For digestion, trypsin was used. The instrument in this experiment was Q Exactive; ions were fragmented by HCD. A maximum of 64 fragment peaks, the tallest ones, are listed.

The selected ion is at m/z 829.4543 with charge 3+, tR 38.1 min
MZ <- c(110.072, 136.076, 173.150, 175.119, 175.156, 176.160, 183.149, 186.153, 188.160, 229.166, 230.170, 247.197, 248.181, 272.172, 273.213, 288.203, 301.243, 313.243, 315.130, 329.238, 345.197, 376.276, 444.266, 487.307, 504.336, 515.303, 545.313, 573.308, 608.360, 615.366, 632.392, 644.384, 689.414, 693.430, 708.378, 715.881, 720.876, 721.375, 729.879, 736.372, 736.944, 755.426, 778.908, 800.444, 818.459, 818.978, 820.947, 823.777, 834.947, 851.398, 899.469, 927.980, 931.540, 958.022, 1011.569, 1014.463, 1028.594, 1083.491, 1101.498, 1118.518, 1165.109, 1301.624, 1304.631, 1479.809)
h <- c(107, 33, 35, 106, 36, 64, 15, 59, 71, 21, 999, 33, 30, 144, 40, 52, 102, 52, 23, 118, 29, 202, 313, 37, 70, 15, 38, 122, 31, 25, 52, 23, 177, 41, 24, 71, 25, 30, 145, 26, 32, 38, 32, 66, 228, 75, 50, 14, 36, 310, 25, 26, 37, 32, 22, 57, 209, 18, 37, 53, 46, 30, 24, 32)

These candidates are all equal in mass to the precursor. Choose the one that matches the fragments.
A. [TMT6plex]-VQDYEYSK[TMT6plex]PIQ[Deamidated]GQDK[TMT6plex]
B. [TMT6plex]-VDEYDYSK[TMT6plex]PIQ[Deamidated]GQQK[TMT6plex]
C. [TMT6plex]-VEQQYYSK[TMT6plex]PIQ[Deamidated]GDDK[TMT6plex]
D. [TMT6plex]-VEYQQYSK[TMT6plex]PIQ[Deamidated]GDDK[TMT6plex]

B - [TMT6plex]-VDEYDYSK[TMT6plex]PIQ[Deamidated]GQQK[TMT6plex].

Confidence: 99%
Interpreted peaks: 136.076 imm. Y | 230.170 whole tag | 301.243 a1 | 315.130 internal Q[Deamidated]GQ | 329.238 b1 | 376.276 y1 | 444.266 b2 | 487.307 y2-NH3 | 504.336 y2 | 545.313 a3 | 573.308 b3 | 608.360 internal YSK[TMT6plex] | 615.366 y3-NH3 | 632.392 y3 | 689.414 y4 | 693.430 y8++ | 708.378 a4 | 720.876 b8-H2O++ | 721.375 b8-H2O++ iso1 | 729.879 b8++ | 736.372 b4 | 736.944 y9++ | 818.459 y5 | 823.777 prec-NH3+++ | 834.947 b10++ | 851.398 b5 | 899.469 b11++ | 927.980 b12++ | 931.540 y6 | 1011.569 y7-NH3 | 1014.463 b6 | 1028.594 y7 | 1083.491 b7-H2O | 1101.498 b7